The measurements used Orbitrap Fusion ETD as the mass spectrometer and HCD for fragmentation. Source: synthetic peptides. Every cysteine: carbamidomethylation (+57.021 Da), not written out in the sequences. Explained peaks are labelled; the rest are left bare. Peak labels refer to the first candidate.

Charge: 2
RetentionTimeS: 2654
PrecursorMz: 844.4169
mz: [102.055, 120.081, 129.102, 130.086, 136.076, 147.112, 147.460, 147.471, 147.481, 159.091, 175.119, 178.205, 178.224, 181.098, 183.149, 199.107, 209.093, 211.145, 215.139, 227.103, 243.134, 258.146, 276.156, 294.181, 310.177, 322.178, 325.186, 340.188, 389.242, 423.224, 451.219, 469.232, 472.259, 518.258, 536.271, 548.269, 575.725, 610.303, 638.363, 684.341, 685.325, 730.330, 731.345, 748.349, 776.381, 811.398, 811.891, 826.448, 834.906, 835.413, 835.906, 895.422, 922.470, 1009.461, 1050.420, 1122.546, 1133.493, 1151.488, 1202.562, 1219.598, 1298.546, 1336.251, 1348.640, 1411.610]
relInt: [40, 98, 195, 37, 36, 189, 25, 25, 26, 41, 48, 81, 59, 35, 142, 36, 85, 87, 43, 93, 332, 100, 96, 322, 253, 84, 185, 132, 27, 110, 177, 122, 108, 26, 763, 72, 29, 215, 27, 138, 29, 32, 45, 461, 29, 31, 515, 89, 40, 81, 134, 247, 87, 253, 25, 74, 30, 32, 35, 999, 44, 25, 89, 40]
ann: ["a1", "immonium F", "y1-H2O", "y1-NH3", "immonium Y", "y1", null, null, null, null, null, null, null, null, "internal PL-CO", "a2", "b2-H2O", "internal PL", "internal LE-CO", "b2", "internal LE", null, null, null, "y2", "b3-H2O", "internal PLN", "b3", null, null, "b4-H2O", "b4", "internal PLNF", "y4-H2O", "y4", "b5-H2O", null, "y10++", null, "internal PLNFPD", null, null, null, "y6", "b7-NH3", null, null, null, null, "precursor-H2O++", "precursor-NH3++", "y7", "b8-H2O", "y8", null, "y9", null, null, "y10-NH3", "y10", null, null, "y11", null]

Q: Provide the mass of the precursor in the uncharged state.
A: Taking the proton mass 1.00728 off the m/z and then multiplying by 2 gives 1686.819 Da.

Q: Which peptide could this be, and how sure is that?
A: {"EPLEPLNFPDPEYK": 0.99}

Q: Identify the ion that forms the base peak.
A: The peak at m/z 1219.598 is assigned to y10, which represents the last 10 residues (PLNFPDPEYK), charge 1+.

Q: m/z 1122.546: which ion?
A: The peak at m/z 1122.546 belongs to y9, i.e. the last 9 residues (LNFPDPEYK), charge 1+.